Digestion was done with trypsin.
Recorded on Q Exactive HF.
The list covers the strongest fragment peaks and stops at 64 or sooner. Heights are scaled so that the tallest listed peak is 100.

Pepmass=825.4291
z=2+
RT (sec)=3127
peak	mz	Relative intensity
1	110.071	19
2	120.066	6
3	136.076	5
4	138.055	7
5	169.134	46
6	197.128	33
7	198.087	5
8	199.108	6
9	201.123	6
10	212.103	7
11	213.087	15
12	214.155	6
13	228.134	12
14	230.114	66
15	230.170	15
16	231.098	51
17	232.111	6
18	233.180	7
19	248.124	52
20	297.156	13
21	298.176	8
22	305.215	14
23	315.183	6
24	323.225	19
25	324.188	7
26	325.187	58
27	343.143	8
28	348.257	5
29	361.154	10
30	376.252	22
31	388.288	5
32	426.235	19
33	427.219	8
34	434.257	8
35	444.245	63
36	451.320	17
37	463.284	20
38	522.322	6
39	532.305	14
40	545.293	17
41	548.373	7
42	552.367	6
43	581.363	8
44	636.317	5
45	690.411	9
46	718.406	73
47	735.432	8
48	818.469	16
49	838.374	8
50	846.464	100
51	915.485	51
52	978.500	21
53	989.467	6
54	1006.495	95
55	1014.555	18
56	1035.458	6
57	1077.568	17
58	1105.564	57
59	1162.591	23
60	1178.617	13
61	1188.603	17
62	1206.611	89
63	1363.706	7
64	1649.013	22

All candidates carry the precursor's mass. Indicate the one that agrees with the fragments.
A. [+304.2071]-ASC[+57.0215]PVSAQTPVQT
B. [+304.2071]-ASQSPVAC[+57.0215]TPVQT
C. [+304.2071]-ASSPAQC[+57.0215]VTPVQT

[+304.2071]-ASSPAQC[+57.0215]VTPVQT, listed as C.

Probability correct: 99%
Peak identities:
846.464	b6
1006.495	b7
1206.611	b9
718.406	b5
230.114	y2-18
444.245	y4
325.187	internal PVQ
1105.564	b8
248.124	y2
231.098	y2-17
169.134	internal PV-28
197.128	internal PV
376.252	b1
978.500	a7
463.284	b2
426.235	y4-18
1077.568	a8
545.293	y5
1188.603	b9-18
818.469	a6
305.215	intact tag
532.305	b3-18
297.156	internal PAQ
1178.617	a9
228.134	internal VQ
361.154	internal C[+57.0215]VT
690.411	a5
343.143	internal C[+57.0215]VT-18
298.176	internal VTP
427.219	y4-17
199.108	internal TP
989.467	b7-17
522.322	a3
120.066	y1
201.123	internal VT
348.257	a1